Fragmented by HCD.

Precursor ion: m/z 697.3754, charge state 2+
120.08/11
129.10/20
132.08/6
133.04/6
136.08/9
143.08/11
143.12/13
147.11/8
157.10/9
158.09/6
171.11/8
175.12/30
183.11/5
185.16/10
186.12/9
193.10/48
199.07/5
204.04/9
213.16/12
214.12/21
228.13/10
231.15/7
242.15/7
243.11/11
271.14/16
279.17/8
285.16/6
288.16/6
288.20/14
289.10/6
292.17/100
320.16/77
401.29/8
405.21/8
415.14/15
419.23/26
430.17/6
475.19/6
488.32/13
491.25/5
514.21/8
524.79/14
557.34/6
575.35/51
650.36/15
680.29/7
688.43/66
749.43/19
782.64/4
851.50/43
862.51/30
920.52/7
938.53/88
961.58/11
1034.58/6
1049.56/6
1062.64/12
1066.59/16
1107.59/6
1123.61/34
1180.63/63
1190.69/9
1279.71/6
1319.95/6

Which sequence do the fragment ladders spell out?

The neutral mass is 1392.736 Da for the 2+ precursor at m/z 697.3754.

y-ion ladder, read starting at the C-terminus, from H2O plus a proton (19.018):
y1 175.12: +156.10 = R
y2 288.20: +113.08 = L/I
y3 401.29: +113.09 = L/I
y4 488.32: +87.03 = S
y5 575.35: +87.03 = S
y6 688.43: +113.08 = L/I
y7 851.50: +163.07 = Y
y8 938.53: +87.03 = S
y9 1066.59: +128.06 = Q
y10 1123.61: +57.02 = G
y11 1180.63: +57.02 = G
From the final y ion to the full peptide (MH+): 213.11 = a gap consistent with G + R, or N + V

b ladder as read from the N-terminus, with a proton (1.007) as the base:
b2 214.12: +213.11 = a gap consistent with G + R, or N + V
b3 271.14: +57.02 = G

What the steps support is [213.11 Da]GGQSYLSSLLR; they leave the rest open. Read L as L or I.

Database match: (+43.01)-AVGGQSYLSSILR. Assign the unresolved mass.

213.11: (+43.01)-AV, 213.111 by calculation
Total: 1392.736 Da calculated, 1392.736 Da from the precursor.

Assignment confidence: confident
Assignments: 129.10 int. VG-CO | 136.08 imm Y | 157.10 int. VG | 158.09 y1-NH3 | 175.12 y1 | 186.12 a2 | 214.12 b2 | 243.11 int. GGQ | 271.14 b3 | 288.16 int. LSS | 288.20 y2 | 401.29 y3 | 488.32 y4 | 524.79 y9-H2O++ | 557.34 y5-H2O | 575.35 y5 | 688.43 y6 | 851.50 y7 | 920.52 y8-H2O | 938.53 y8 | 1049.56 y9-NH3 | 1066.59 y9 | 1123.61 y10 | 1180.63 y11